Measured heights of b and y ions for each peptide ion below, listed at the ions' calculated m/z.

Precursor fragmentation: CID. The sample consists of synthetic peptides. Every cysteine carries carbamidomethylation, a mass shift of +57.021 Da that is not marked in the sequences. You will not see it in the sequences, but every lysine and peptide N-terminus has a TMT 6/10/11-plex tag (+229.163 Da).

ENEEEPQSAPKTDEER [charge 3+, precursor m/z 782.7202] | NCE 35
[
304.162 : 160 = y2
359.213 : 40 = b1
433.204 : 240 = y3
473.256 : 40 = b2
548.231 : 20 = y4
552.298 : 170 = y7²⁺
587.817 : 90 = y8²⁺
602.298 : 130 = b3
631.333 : 50 = y9²⁺
649.279 : 30 = y5
695.362 : 10 = y10²⁺
731.341 : 270 = b4
743.889 : 999 = y11²⁺
808.410 : 110 = y12²⁺
849.441 : 50 = b11²⁺
860.383 : 789 = b5
872.931 : 100 = y13²⁺
899.965 : 30 = b12²⁺
937.452 : 10 = y14²⁺
957.436 : 769 = b6
994.474 : 120 = y15²⁺
1022.000 : 410 = b14²⁺
1085.495 : 110 = b7
1086.521 : 380 = b15²⁺
1103.589 : 170 = y7
1172.527 : 40 = b8
1174.627 : 30 = y8
1243.564 : 70 = b9
1261.659 : 40 = y9
1486.770 : 20 = y11
]

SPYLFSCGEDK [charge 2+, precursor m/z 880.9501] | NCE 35
[
317.202 : 340 = b1
376.276 : 929 = y1
414.255 : 20 = b2
491.303 : 240 = y2
536.253 : 10 = y7²⁺
577.318 : 300 = b3
592.795 : 10 = y8²⁺
620.345 : 70 = y3
677.367 : 290 = y4
690.402 : 529 = b4
722.853 : 240 = y10²⁺
837.471 : 799 = b5
924.429 : 60 = y6
924.503 : 969 = b6
1071.498 : 759 = y7
1084.533 : 80 = b7
1141.555 : 40 = b8
1184.582 : 300 = y8
1270.598 : 180 = b9
1347.645 : 70 = y9
1385.625 : 859 = b10
1444.698 : 999 = y10
]

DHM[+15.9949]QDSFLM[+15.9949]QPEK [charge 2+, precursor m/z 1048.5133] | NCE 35
[
345.197 : 285 = b1
376.276 : 285 = y1
602.371 : 999 = y3
730.430 : 143 = y4
872.377 : 714 = b5
877.465 : 285 = y5
990.549 : 143 = y6
1219.562 : 143 = b8
1224.650 : 856 = y8
1366.597 : 285 = b9
1494.656 : 285 = b10
]

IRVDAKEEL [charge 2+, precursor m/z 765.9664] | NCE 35
[
343.254 : 30 = b1
499.355 : 60 = b2
571.377 : 170 = b6²⁺
594.843 : 30 = y8²⁺
598.424 : 30 = b3
635.898 : 420 = b7²⁺
700.419 : 999 = b8²⁺
713.451 : 939 = b4
747.445 : 130 = y4
784.488 : 30 = b5
818.482 : 919 = y5
933.509 : 50 = y6
1032.578 : 90 = y7
1188.679 : 20 = y8
]

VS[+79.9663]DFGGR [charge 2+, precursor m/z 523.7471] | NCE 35
[
175.119 : 20 = y1
289.162 : 40 = y3
329.239 : 30 = b1
436.230 : 999 = y4
496.237 : 50 = b2
551.257 : 130 = y5
611.264 : 519 = b3
718.256 : 20 = y6
758.332 : 50 = b4
815.354 : 20 = b5
872.375 : 20 = b6
]

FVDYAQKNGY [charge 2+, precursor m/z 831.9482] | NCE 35
[
377.239 : 180 = b1
476.307 : 130 = b2
591.334 : 999 = b3
655.879 : 220 = b7²⁺
710.403 : 150 = y4
712.901 : 230 = b8²⁺
741.411 : 250 = b9²⁺
754.397 : 180 = b4
825.434 : 40 = b5
838.462 : 60 = y5
909.499 : 160 = y6
953.493 : 100 = b6
1072.562 : 929 = y7
1187.589 : 240 = y8
1286.658 : 180 = y9
]

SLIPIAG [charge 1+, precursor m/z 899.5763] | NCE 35
[
430.286 : 370 = b2
470.297 : 30 = y5
543.370 : 10 = b3
640.423 : 509 = b4
753.507 : 999 = b5
824.544 : 839 = b6
]

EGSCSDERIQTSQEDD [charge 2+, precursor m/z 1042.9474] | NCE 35
[
359.213 : 20 = b1
416.234 : 10 = b2
503.266 : 20 = b3
593.205 : 10 = y5
663.297 : 20 = b4
694.253 : 30 = y6
696.325 : 70 = b10²⁺
746.849 : 50 = b11²⁺
750.329 : 20 = b5
790.365 : 20 = b12²⁺
822.311 : 10 = y7
835.334 : 20 = y14²⁺
854.394 : 60 = b13²⁺
863.845 : 40 = y15²⁺
865.356 : 749 = b6
918.915 : 240 = b14²⁺
935.395 : 220 = y8
976.429 : 999 = b15²⁺
994.398 : 190 = b7
1091.496 : 80 = y9
1150.500 : 40 = b8
1220.539 : 579 = y10
1263.584 : 30 = b9
1391.642 : 30 = b10
1422.598 : 20 = y12
1492.690 : 20 = b11
1669.661 : 20 = y14
1726.682 : 70 = y15
1836.823 : 20 = b14
]

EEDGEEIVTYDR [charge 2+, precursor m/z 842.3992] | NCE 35
[
290.146 : 10 = y2
359.213 : 100 = b1
453.209 : 20 = y3
488.255 : 140 = b2
554.257 : 80 = y4
603.282 : 949 = b3
653.325 : 70 = y5
660.304 : 40 = b4
766.409 : 220 = y6
789.346 : 250 = b5
895.452 : 160 = y7
918.389 : 380 = b6
1024.495 : 20 = y8
1031.473 : 280 = b7
1081.516 : 999 = y9
1130.542 : 250 = b8
1196.543 : 130 = y10
1231.589 : 60 = b9
1325.586 : 110 = y11
1394.652 : 20 = b10
1509.679 : 310 = b11
]

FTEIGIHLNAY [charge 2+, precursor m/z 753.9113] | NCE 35
[
365.698 : 20 = y6²⁺
377.239 : 40 = b1
394.208 : 10 = y7²⁺
478.286 : 20 = b2
480.245 : 20 = y4
514.292 : 559 = b7²⁺
570.834 : 380 = b8²⁺
607.329 : 110 = b3
617.304 : 140 = y5
627.856 : 529 = b9²⁺
663.374 : 999 = b10²⁺
720.413 : 50 = b4
730.388 : 50 = y6
777.434 : 110 = b5
787.410 : 30 = y7
890.518 : 420 = b6
900.494 : 30 = y8
1027.577 : 110 = b7
1130.584 : 20 = y10
1140.661 : 40 = b8
]

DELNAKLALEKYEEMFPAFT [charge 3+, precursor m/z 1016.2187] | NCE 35
[
345.197 : 91 = b1
435.224 : 91 = y4
565.335 : 15 = b6²⁺
582.292 : 30 = y5
621.877 : 61 = b7²⁺
657.395 : 76 = b8²⁺
701.367 : 15 = b4
713.937 : 61 = b9²⁺
772.404 : 45 = b5
778.458 : 439 = b10²⁺
842.375 : 15 = y7
957.087 : 182 = b11²⁺
971.418 : 30 = y8
1038.619 : 45 = b12²⁺
1103.140 : 136 = b13²⁺
1129.662 : 15 = b6
1134.481 : 136 = y9
1167.662 : 197 = b14²⁺
1230.666 : 30 = y17²⁺
1233.182 : 378 = b15²⁺
1287.208 : 15 = y18²⁺
1306.716 : 999 = b16²⁺
1313.783 : 15 = b8
1351.729 : 242 = y19²⁺
1390.761 : 91 = b18²⁺
1491.739 : 30 = y10
]

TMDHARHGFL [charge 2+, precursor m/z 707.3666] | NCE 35
[
331.218 : 40 = b1
462.258 : 50 = b2
471.245 : 40 = b6²⁺
473.251 : 90 = y4
539.774 : 50 = b7²⁺
542.261 : 10 = y9²⁺
568.285 : 60 = b8²⁺
577.285 : 999 = b3
629.352 : 140 = y5
641.819 : 180 = b9²⁺
700.389 : 40 = y6
714.344 : 20 = b4
785.381 : 40 = b5
837.448 : 939 = y7
941.482 : 80 = b6
952.475 : 40 = y8
1083.515 : 50 = y9
]